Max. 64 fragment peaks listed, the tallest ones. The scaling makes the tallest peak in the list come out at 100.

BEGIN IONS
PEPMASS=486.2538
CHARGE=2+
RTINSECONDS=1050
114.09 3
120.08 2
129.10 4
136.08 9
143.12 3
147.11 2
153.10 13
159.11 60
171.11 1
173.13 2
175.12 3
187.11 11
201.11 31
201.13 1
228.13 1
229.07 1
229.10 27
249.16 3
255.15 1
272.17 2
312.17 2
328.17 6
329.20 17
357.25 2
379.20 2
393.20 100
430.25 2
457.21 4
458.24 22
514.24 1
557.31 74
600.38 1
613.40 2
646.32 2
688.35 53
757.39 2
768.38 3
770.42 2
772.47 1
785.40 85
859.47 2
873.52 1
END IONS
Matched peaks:
y1 +R 175.12
y2 +P 272.17
y3 +G 329.20
y4 +E 458.24
y5 +V 557.31
y6 +M 688.35
y7 +P 785.40
y7^2+ 393.20
b2 +SV 187.11
y2-NH3 255.15
y3-NH3 312.17
y7-NH3 768.38
a2 159.11
internal-PM-CO 201.11
internal-PM 229.10
internal-VPM 328.17
internal-PMVE 457.21
internal-PMVEG 514.24
Matches: {"SVPMVEGPR": "very strong"}
Modifications: none | Chemical formula: C41H70N12O13S | Calculated monoisotopic mass: 970.4906 Da | Mass error: +2.5 ppm | Share of listed intensity explained: 89% | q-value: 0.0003 | Protein match: UDP-glucose 4-epimerase (galE, A0A4P6HMU2) | Stretches of unproven order: S1-V2

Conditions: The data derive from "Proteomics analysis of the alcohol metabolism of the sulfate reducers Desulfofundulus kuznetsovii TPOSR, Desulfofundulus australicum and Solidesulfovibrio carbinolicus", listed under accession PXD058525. Sample conditions: material: cells; genotype: wild type; treatment: electron donor: methanol; dose: 20 mM; medium: sulfate basal medium with cobalt and vitamin B12; time: mid-exponential phase. Digested with trypsin. Mass spectrometer: Orbitrap Exploris 480. Fragmentation method: HCD.